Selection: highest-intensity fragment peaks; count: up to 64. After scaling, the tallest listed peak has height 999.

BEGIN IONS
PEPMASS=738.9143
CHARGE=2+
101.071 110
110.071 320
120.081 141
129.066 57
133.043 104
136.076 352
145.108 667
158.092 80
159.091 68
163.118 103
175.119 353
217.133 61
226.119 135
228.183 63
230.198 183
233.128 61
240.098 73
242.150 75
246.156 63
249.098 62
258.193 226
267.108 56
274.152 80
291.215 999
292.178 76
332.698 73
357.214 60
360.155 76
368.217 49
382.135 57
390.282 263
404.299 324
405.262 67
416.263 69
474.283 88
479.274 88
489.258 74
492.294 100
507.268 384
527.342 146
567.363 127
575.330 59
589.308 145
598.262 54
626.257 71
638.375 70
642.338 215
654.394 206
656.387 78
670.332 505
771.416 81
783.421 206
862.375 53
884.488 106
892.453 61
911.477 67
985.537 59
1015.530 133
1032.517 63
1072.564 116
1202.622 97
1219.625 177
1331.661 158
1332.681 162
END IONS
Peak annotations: 291.215 = y1 | 145.108 = intact tag | 136.076 = immonium Y | 404.299 = y2 | 258.193 = b1 | 654.394 = y4 | 230.198 = a1 | 1219.625 = y9 | 120.081 = immonium F | 567.363 = y3 | 1072.564 = y8 | 884.488 = y6 | 492.294 = b3 | 474.283 = b3-H2O | 405.262 = b2 | 892.453 = b7-H2O | 985.537 = y7 | 575.330 = b4-H2O
Putative peptide: (itraq4)-IFSTTESYLK(itraq4)
Estimated confidence: 0.99
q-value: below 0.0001
Species: Mus musculus
Neutral mass: 1475.814 Da
Order not fixed by the main ion series: T5-E6

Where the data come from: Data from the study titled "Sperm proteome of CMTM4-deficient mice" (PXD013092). Origin (species): Mus musculus. The digestion used trypsin. Recorded on Q Exactive.